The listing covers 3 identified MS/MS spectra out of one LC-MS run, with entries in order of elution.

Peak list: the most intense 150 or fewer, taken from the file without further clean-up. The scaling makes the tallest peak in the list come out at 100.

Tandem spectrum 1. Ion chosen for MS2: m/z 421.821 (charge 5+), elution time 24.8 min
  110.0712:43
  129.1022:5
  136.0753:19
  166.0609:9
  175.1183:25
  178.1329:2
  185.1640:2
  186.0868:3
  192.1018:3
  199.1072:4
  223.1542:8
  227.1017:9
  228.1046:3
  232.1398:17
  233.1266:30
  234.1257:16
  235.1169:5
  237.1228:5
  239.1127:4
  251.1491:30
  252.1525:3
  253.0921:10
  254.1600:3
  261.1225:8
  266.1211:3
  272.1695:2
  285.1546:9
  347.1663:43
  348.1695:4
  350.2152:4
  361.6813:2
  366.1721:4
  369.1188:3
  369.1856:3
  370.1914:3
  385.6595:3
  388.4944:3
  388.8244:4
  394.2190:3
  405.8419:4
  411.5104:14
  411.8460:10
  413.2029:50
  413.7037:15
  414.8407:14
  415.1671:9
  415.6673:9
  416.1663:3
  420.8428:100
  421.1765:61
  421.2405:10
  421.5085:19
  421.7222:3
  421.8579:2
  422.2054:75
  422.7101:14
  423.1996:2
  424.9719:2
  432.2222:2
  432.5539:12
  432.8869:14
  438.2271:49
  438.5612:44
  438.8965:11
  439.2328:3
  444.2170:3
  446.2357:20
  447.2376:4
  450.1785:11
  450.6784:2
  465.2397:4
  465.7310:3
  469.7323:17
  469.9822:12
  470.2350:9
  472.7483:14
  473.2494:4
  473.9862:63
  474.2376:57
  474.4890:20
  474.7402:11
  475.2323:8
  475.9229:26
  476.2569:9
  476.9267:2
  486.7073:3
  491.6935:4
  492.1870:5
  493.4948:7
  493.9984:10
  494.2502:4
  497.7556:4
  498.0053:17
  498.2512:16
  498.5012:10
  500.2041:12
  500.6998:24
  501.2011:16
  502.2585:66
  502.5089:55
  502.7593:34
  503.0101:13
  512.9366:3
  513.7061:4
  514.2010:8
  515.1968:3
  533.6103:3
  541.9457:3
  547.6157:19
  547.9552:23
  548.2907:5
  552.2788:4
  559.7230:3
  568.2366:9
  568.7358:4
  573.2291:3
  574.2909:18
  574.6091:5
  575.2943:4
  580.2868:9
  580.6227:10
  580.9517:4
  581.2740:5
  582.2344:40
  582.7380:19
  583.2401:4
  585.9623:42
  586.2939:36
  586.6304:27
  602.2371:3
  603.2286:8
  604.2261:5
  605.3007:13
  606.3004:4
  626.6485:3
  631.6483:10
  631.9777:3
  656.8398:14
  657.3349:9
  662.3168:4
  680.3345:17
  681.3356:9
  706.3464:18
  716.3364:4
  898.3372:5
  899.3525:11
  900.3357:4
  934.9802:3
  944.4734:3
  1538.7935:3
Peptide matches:
1) VLHDSQIPRN[Deamidated]GKGQQVGDR, probability 0.98
Ion assignments:
| m/z | ion |
|---|---|
| 175.1183 | y1 +R |
| 347.1663 | y3 +GD |
| 446.2357 | y4 +V |
| 574.2909 | y5 +Q |
| 944.4734 | y9 |
| 472.7483 | y9^2 |
| 656.8398 | y12^2 +PRN[Deamidated] |
| 438.2271 | y12^3 |
| 475.9229 | y13^3 +I |
| 547.6157 | y15^3 +SQ |
| 585.9623 | y16^3 +D |
| 631.6483 | y17^3 +H |
| 350.2152 | b3 +VLH |
| 465.2397 | b4 +D |
| 233.1266 | b4^2 |
| 552.2788 | b5 +S |
| 680.3345 | b6 +Q |
| 662.3168 | b6-H2O |
| 185.1640 | a2 |
| 285.1546 | internal QVG |
| 369.1856 | internal PRN[Deamidated] |
| 110.0712 | imm(H) |
| 348.1695 | y3 M+1 |
| 438.5612 | y12^3 M+1 |
| 438.8965 | y12^3 M+2 |
| 439.2328 | y12^3 M+3 |
| 447.2376 | y4 M+1 |
| 473.2494 | y9^2 M+1 |
| 476.2569 | y13^3 M+1 |
| 547.9552 | y15^3 M+1 |
| 548.2907 | y15^3 M+2 |
| 575.2943 | y5 M+1 |
| 586.2939 | y16^3 M+1 |
| 586.6304 | y16^3 M+2 |
| 631.9777 | y17^3 M+1 |
| 681.3356 | b6 M+1 |

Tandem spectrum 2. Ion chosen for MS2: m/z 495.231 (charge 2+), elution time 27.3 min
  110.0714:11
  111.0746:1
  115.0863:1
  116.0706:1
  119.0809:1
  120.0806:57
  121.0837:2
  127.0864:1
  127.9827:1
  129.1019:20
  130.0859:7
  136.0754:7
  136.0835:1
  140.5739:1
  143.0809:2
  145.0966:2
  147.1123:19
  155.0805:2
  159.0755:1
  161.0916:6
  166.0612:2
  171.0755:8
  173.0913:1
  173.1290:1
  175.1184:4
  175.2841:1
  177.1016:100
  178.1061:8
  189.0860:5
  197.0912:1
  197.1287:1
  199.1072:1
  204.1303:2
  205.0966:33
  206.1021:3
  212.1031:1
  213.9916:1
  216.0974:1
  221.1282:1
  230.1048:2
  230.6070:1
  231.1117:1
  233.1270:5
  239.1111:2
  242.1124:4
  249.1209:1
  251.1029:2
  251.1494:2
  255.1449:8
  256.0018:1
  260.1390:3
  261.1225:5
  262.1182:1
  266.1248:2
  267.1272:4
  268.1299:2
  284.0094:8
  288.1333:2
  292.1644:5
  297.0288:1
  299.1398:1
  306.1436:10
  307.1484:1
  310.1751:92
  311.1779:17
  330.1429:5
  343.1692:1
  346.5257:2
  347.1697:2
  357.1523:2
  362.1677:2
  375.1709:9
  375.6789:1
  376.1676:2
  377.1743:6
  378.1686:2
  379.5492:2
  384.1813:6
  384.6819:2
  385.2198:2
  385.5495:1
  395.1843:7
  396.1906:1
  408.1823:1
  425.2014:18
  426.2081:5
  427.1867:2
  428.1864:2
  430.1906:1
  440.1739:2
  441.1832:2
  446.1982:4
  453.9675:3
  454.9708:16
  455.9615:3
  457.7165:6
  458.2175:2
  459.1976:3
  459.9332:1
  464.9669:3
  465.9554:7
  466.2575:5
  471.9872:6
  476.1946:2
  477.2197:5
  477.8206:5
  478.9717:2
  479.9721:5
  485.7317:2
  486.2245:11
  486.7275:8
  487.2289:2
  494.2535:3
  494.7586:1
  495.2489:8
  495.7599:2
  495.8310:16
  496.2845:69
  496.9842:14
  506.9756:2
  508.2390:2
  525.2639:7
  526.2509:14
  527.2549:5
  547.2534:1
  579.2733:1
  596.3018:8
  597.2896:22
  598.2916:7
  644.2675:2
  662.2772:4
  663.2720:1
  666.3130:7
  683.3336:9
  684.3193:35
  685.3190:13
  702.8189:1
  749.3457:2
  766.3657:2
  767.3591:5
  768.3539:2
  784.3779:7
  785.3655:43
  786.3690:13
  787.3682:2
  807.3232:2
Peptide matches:
1) GFTSATN[Deamidated]YK, probability 0.99
Ion assignments:
| m/z | ion |
|---|---|
| 147.1123 | y1 +K |
| 310.1751 | y2 +Y |
| 425.2014 | y3 +N[Deamidated] |
| 526.2509 | y4 +T |
| 597.2896 | y5 +A |
| 684.3193 | y6 +S |
| 785.3655 | y7 +T |
| 205.0966 | b2 +GF |
| 306.1436 | b3 +T |
| 129.1019 | y1-H2O |
| 130.0859 | y1-NH3 |
| 292.1644 | y2-H2O |
| 508.2390 | y4-H2O |
| 579.2733 | y5-H2O |
| 666.3130 | y6-H2O |
| 767.3591 | y7-H2O |
| 384.1813 | y7-H2O^2 |
| 457.7165 | y8-H2O^2 |
| 288.1333 | b3-H2O |
| 446.1982 | b5-H2O |
| 547.2534 | b6-H2O |
| 662.2772 | b7-H2O |
| 177.1016 | a2 |
| 486.2245 | precursor-H2O^2 |
| 145.0966 | internal AT-CO |
| 155.0805 | internal AT-H2O |
| 159.0755 | internal SA |
| 161.0916 | internal TS-CO |
| 171.0755 | internal TS-H2O |
| 173.0913 | internal AT |
| 189.0860 | internal TS |
| 221.1282 | internal FT-CO |
| 231.1117 | internal FT-H2O |
| 249.1209 | internal FT |
| 120.0806 | imm(F) |
| 136.0754 | imm(Y) |
| 121.0837 | imm(F) M+1 |
| 178.1061 | a2 M+1 |
| 206.1021 | b2 M+1 |
| 307.1484 | b3 M+1 |
| 311.1779 | y2 M+1 |
| 384.6819 | y7-H2O^2 M+1 |
| 426.2081 | y3 M+1 |
| 458.2175 | y8-H2O^2 M+1 |
| 486.7275 | precursor-H2O^2 M+1 |
| 487.2289 | precursor-H2O^2 M+2 |
| 527.2549 | y4 M+1 |
| 598.2916 | y5 M+1 |
| 685.3190 | y6 M+1 |
| 786.3690 | y7 M+1 |
| 787.3682 | y7 M+2 |

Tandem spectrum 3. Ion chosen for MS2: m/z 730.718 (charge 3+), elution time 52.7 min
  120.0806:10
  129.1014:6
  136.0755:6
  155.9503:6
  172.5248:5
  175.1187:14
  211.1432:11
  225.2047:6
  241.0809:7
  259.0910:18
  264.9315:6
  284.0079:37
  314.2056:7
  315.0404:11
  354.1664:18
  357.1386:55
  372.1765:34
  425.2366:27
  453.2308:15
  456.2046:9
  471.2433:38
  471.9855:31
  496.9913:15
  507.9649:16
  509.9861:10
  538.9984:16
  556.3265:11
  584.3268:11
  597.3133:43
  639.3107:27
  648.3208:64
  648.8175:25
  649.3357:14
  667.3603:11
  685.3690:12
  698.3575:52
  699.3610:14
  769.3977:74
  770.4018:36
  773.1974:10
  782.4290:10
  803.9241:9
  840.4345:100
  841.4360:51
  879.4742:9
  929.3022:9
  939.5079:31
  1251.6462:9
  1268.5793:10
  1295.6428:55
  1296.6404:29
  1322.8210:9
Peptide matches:
1) EELVITPLPSGDVAATFQFR, probability 0.99
Ion assignments:
| m/z | ion |
|---|---|
| 175.1187 | y1 +R |
| 597.3133 | y4 +FQF |
| 698.3575 | y5 +T |
| 769.3977 | y6 +A |
| 840.4345 | y7 +A |
| 939.5079 | y8 +V |
| 1295.6428 | y12 |
| 648.3208 | y12^2 |
| 259.0910 | b2 +EE |
| 372.1765 | b3 +L |
| 471.2433 | b4 +V |
| 584.3268 | b5 +I |
| 685.3690 | b6 +T |
| 782.4290 | b7 +P |
| 1251.6462 | b12 |
| 639.3107 | y12-H2O^2 |
| 241.0809 | b2-H2O |
| 354.1664 | b3-H2O |
| 453.2308 | b4-H2O |
| 667.3603 | b6-H2O |
| 211.1432 | internal PL |
| 314.2056 | internal VIT |
| 357.1386 | internal PSGD |
| 456.2046 | internal PSGDV |
| 120.0806 | imm(F) |
| 648.8175 | y12^2 M+1 |
| 699.3610 | y5 M+1 |
| 770.4018 | y6 M+1 |
| 841.4360 | y7 M+1 |
| 1296.6404 | y12 M+1 |

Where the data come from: Source organism: Homo sapiens. The sample was digested using trypsin. Peptide fragmentation: HCD.